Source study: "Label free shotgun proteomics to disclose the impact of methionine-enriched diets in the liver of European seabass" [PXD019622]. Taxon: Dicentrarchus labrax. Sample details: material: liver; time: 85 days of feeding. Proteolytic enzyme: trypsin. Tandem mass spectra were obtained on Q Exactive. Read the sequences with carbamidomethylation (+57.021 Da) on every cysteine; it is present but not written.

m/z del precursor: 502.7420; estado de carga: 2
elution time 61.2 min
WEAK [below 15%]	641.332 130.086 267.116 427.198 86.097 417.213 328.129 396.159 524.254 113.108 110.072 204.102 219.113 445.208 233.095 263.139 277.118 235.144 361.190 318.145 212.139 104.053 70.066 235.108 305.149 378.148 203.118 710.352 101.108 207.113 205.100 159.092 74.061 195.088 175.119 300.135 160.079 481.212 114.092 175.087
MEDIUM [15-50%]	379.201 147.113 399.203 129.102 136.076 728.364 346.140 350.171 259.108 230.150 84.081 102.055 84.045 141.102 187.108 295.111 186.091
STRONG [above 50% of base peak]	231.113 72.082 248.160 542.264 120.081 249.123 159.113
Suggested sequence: EFSVYMTK, 0.99
Mods: none; Formula: C46H69N9O14S; Calculated monoisotopic mass: 1003.4685 Da; Precursor error: +1.0 ppm; Matched intensity: 77%; Cleavages seen: 6 of 7; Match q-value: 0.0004; Precursor neutral mass: 1003.469 Da; Order taken from the database: E1-F2
Annotated peaks: [(147.113, "y1"), (248.160, "y2"), (379.201, "y3"), (542.264, "y4"), (641.332, "y5"), (728.364, "y6"), (277.118, "b2"), (129.102, "y1-H2O"), (130.086, "y1-NH3"), (230.150, "y2-H2O"), (361.190, "y3-H2O"), (524.254, "y4-H2O"), (710.352, "y6-H2O"), (259.108, "b2-H2O"), (346.140, "b3-H2O"), (445.208, "b4-H2O"), (102.055, "a1"), (249.123, "a2"), (159.113, "internal SV-CO"), (187.108, "internal SV"), (205.100, "internal MT-CO"), (207.113, "internal FS-CO"), (233.095, "internal MT"), (235.108, "internal FS"), (235.144, "internal VY-CO"), (263.139, "internal VY"), (267.116, "internal YM-CO"), (295.111, "internal YM"), (350.171, "internal SVY"), (378.148, "internal YMT-H2O"), (396.159, "internal YMT"), (481.212, "internal SVYM"), (72.082, "Imm-V"), (74.061, "Imm-T"), (84.045, "Imm-E-H2O"), (84.081, "Imm-K-NH3"), (101.108, "Imm-K"), (104.053, "Imm-M"), (120.081, "Imm-F"), (136.076, "Imm-Y")]